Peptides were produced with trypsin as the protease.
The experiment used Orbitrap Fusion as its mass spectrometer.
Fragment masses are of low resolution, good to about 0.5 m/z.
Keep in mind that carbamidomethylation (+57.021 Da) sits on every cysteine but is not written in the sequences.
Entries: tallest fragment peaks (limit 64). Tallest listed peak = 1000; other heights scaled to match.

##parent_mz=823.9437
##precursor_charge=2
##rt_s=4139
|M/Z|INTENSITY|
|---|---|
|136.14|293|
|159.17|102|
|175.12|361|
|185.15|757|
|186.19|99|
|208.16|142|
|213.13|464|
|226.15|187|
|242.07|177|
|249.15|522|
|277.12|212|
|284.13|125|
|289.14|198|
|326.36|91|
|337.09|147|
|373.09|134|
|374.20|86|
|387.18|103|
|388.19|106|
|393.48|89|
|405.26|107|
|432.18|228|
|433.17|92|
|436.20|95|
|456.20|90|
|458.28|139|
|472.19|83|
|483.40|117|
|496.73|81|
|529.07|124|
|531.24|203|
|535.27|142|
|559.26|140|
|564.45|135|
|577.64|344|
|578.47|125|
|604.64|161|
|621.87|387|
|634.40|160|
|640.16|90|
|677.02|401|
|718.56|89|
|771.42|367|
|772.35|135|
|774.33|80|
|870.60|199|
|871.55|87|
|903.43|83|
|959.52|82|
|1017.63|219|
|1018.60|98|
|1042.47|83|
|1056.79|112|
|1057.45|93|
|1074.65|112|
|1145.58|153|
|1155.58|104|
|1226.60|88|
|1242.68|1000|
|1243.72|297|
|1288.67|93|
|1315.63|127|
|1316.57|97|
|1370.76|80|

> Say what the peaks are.
175.12: y(1) +R; 289.14: y(3) +GG; 535.27: y(5) +FV; 634.40: y(6) +V; 771.42: y(7) +H; 870.60: y(8) +V; 1017.63: y(9) +F; 1145.58: y(10) +Q; 1242.68: y(11) +P; 621.87: y(11)(2+); 1370.76: y(12) +Q; 277.12: b(2) +YI; 405.26: b(3) +Q; 387.18: b(3)-H2O; 249.15: a(2); 388.19: y(4) or b(3)-NH3; 772.35: y(7) M+1; 871.55: y(8) M+1; 1018.60: y(9) M+1; 1243.72: y(11) M+1

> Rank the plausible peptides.
YIQPQFVHVFVGGR (almost certain)

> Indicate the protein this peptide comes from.
FeS assembly ATPase SufC (sufC, A0QX01), residues 215 to 228.

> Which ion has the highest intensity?
The signal at m/z 1242.68 corresponds to y(11), namely the last 11 residues (PQFVHVFVGGR), charge 1+.

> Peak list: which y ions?
y1, y3, y5, y6, y7, y8, y9, y10, y11 and y12.